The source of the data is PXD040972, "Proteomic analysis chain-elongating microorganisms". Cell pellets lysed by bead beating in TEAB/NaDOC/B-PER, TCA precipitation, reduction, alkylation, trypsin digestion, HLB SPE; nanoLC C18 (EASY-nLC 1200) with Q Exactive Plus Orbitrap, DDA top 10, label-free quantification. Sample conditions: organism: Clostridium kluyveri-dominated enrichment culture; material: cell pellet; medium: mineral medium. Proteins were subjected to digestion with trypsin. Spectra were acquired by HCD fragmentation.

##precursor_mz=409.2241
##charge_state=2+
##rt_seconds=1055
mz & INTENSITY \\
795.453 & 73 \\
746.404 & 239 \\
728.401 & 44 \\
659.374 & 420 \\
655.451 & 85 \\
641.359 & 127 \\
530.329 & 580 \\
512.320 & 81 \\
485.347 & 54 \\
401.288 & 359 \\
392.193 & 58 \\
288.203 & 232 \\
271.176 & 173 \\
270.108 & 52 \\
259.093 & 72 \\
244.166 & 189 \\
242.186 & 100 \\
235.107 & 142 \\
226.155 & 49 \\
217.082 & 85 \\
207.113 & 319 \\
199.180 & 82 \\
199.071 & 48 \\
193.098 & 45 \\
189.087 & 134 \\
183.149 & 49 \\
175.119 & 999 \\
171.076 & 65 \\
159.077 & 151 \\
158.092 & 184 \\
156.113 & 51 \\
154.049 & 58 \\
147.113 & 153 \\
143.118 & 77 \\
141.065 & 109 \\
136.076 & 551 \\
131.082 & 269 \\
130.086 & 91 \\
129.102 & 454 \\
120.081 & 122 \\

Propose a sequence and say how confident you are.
{"ASEEIIR": "secure, 99%"}

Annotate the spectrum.
- 131.082: a2
- 141.065: b2-H2O
- 158.092: y1-NH3
- 159.077: b2
- 175.119: y1
- 189.087: int(SE-CO)
- 199.071: int(SE-H2O)
- 217.082: int(SE)
- 259.093: int(EE)
- 270.108: b3-H2O
- 271.176: y2-NH3
- 288.203: y2
- 401.288: y3
- 512.320: y4-H2O
- 530.329: y4
- 641.359: y5-H2O
- 659.374: y5
- 728.401: y6-H2O
- 746.404: y6

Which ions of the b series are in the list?
b2.

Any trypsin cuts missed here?
None.

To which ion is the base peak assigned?
The ion at m/z 175.119 is y1, corresponding to the last residue (R), charge 1+.